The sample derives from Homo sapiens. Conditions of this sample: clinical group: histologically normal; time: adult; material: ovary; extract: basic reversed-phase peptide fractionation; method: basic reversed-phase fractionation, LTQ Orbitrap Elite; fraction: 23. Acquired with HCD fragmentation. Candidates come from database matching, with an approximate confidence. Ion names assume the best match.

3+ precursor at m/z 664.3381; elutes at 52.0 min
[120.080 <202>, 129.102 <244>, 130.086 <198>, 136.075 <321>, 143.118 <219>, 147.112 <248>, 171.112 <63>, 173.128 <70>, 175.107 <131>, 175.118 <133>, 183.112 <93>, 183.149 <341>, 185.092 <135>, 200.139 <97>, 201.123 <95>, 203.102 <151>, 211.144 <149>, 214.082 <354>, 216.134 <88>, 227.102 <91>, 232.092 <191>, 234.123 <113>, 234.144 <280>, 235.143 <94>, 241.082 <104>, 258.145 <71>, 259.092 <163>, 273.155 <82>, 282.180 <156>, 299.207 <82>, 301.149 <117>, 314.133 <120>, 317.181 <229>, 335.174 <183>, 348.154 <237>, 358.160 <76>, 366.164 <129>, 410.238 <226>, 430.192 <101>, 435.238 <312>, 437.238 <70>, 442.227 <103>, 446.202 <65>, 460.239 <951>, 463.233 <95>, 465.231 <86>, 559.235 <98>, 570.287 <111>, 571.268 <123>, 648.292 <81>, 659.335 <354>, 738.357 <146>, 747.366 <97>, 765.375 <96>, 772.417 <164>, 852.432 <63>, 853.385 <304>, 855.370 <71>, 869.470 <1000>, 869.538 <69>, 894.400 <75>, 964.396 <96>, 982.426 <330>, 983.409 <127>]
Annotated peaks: y1 +K (147.112) | y2 +S (234.144) | y4 +PE (460.239) | y6 +AQ (659.335) | y7 +L (772.417) | y8 +P (869.470) | y8 2+ (435.238) | b2 +TT (203.102) | b3 +Y (366.164) | b4 +V (465.231) | b8 (765.375) | y1-H2O (129.102) | y1-NH3 (130.086) | y2-H2O (216.134) | y4-H2O (442.227) | y5-H2O (570.287) | y5-NH3 (571.268) | b2-H2O (185.092) | b3-H2O (348.154) | b7-H2O (648.292) | b8-H2O (747.366) | a2 (175.107) | a4 (437.238) | int PL-CO (183.149) | int PL (211.144) | int PE (227.102) | int EE-H2O (241.082) | int EE (259.092) | int PLA (282.180) | int VSGG (301.149) | int PES (314.133) | int VEE (358.160) | int PLAQ (410.238) | Imm-Y (136.075)
First choice: TTYVSGGVEEVPLAQPESK, probability 0.99
Modified residues: none | Calculated monoisotopic mass: 1989.9895 Da | Matched intensity: 64% | Bond coverage: 10 of 18 | Source protein: Collagen alpha-3(VI) chain (COL6A3, P12111) | Position in protein: 817-835 | Species: Homo sapiens | Order not fixed by the main ion series: S5-V8, E9-V11, A14-Q15, P16-E17